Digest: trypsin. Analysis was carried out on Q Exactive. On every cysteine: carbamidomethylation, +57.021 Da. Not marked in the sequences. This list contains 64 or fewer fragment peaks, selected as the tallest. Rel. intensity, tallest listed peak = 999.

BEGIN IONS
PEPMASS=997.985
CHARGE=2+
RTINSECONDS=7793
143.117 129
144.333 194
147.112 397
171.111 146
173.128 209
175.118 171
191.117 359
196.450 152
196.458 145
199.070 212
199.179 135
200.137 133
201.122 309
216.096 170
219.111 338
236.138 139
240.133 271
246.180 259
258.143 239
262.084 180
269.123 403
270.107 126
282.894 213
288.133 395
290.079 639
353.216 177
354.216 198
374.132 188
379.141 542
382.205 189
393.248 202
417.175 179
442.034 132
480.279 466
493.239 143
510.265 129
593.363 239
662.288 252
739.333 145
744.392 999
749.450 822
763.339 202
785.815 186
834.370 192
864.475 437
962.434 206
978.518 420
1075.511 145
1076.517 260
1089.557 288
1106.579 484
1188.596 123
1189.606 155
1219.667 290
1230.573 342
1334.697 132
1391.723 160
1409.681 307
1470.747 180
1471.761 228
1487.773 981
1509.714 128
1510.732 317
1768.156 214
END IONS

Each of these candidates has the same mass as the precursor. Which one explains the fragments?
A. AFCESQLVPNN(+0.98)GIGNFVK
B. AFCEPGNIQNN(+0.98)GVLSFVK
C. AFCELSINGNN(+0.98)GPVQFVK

Candidate B: AFCEPGNIQNN(+0.98)GVLSFVK. b and y ions with a match: 7 for A, 14 for B and 7 for C.

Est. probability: 0.99
Labelled peaks:
147.112  y1
246.180  y2
393.248  y3
480.279  y4
593.363  y5
749.450  y7
864.475  y8
978.518  y9
1106.579  y10
1219.667  y11
1487.773  y14
744.392  y14^2+
219.111  b2
379.141  b3
1089.557  y10-NH3
1470.747  y14-NH3
191.117  a2
173.128  internal-LS-CO
201.122  internal-LS
262.084  internal-CE-CO
269.123  internal-PGN
290.079  internal-CE
382.205  internal-PGNI
510.265  internal-PGNIQ
1471.761  y14-NH3 M+1